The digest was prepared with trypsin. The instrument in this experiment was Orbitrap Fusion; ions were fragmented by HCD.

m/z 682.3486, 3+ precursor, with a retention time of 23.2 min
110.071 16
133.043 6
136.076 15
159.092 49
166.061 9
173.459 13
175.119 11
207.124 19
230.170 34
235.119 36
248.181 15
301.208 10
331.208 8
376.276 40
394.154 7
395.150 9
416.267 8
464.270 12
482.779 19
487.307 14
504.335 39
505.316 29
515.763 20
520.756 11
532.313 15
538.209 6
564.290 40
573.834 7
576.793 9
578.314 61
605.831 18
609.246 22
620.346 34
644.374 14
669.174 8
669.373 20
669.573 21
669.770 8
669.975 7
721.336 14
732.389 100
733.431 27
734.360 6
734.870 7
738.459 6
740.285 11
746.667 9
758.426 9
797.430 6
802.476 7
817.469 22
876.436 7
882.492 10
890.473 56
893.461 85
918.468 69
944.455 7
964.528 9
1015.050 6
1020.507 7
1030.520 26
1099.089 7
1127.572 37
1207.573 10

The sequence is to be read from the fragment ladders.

Neutral precursor mass: 2044.024 Da, from m/z 682.3486 at charge 3+.

The y ladder begins at 19.018 (water plus a proton) and is read from the C-terminus:
y1 376.276: +357.258 = K(+229.16)
y2 505.316: +129.040 = E
y3 620.346: +115.030 = D
y4 733.431: +113.085 = L/I
y5 893.461: +160.030 = C(+57.02)
y6 1030.520: +137.059 = H
y7 1127.572: +97.052 = P
Difference between MH+ and the last y ion: 917.46 = a gap (residues unknown)

b ladder (N-terminus first), start = proton (1.007):
b1 301.208: +300.201 = A with the terminal +229.16
b2 464.270: +163.062 = Y
b3 578.314: +114.044 = N
b5 732.389: +154.075 = maybe G + P; order not shown
b6 918.468: +186.079 = W

So far the sequence reads (+229.16)-AYN[154.075]WPHC(+57.02)LDEK(+229.16), with masses in place of the unread parts. Leu and Ile weigh the same, so both are written L.

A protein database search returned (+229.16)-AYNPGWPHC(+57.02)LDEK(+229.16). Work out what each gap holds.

PG weighs 154.074, for the gap of 154.075.
Calculated mass 2044.024 Da; observed 2044.024 Da.

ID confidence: very high
Fragment annotation: b5 = 732.389, y5 = 893.461, b6 = 918.468, b3 = 578.314, a6 = 890.473, Imm-W = 159.092, y1 = 376.276, y7^2 = 564.290, y7 = 1127.572, int PH = 235.119, y3 = 620.346, intact tag = 230.170, y2 = 505.316, y4 = 733.431, y6 = 1030.520, y6^2 = 515.763, int PH-CO = 207.124, Imm-H = 110.071, Imm-Y = 136.076, y2-H2O = 487.307, b2 = 464.270, b1 = 301.208, int PHC(+57.02) = 395.150, b8^2 = 576.793, y5-NH3 = 876.436, Imm-C(cam) = 133.043, y10^2 = 734.360